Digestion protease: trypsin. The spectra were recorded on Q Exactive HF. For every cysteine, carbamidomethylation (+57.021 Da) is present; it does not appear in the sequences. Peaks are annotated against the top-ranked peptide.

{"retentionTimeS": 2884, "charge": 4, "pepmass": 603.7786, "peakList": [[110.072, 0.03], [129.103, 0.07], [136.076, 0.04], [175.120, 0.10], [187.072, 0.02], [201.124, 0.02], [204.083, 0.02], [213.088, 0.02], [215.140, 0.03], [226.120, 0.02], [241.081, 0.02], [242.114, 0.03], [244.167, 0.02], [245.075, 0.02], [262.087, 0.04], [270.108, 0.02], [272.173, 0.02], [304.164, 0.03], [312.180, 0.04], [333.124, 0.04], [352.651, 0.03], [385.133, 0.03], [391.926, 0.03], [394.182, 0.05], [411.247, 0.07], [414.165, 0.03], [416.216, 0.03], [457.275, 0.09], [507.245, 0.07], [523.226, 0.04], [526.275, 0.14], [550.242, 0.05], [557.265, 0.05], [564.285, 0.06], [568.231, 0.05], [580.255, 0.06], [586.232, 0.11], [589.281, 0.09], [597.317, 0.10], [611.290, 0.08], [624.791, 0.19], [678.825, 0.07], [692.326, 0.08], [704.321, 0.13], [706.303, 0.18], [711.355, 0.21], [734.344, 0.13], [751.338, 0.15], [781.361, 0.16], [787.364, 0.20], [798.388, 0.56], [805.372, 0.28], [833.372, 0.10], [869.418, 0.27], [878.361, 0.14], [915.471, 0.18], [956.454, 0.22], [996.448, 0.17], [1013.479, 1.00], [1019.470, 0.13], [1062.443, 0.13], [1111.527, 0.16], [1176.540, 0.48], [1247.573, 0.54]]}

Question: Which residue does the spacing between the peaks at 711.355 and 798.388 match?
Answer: Measured gap 87.033 versus residue mass 87.032: a match to serine (S).

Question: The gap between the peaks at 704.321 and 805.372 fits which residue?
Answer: A residue mass of 101.048, that of threonine (T), matches the observed gap of 101.051.

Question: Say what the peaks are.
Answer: 110.072 is imm H | 136.076 is imm Y | 175.120 is y1 | 187.072 is internal AD | 201.124 is internal TV | 262.087 is internal TC | 312.180 is y2 | 333.124 is internal TCA | 394.182 is b8-18^2+ | 411.247 is y3 | 416.216 is internal SQTV | 507.245 is y10^2+ | 526.275 is y4 | 580.255 is y11-17^2+ | 597.317 is y5 | 704.321 is b7 | 711.355 is y6 | 781.361 is y7-17 | 787.364 is b8-18 | 798.388 is y7 | 805.372 is b8 | 869.418 is y8 | 956.454 is y9 | 996.448 is y10-17 | 1013.479 is y10 | 1176.540 is y11 | 1247.573 is y12

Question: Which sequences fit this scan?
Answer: ASSKDSQTVTCAYGSASNADVHR
Estimated probability: 99%

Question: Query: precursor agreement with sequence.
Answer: Expected m/z 603.7766; deviation +3.4 ppm.

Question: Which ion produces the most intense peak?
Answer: m/z 1013.479 represents y10, namely the last 10 residues (GSASNADVHR), charge 1+.

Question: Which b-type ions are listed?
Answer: b7 and b8.

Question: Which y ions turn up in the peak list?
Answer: y1, y2, y3, y4, y5, y6, y7, y8, y9, y10, y11 and y12.